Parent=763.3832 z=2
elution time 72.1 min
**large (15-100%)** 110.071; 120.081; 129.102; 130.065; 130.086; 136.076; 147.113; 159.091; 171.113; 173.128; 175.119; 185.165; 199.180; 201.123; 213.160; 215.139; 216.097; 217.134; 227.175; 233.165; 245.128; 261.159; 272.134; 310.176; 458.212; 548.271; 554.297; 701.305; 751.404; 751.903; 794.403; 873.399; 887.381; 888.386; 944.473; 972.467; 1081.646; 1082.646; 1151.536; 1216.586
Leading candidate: RDWW(+15.99)NVVPFYK
Posterior probability: 0.70
Ion assignments: immonium F = 120.081 | y1-18 = 129.102 | y1-17 = 130.086 | immonium Y = 136.076 | y1 = 147.113 | immonium W = 159.091 | b2 = 272.134 | y2 = 310.176 | b3 = 458.212 | y4 = 554.297 | b6 = 873.399 | a7 = 944.473 | b7 = 972.467 | b9 = 1216.586

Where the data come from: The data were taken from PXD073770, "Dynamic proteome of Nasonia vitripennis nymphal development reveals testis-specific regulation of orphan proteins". Material from Nasonia vitripennis was analysed. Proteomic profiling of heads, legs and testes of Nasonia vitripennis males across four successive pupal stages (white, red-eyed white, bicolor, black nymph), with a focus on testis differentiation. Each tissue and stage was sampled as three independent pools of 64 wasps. Protease: trypsin. MS/MS acquired on Q Exactive HF.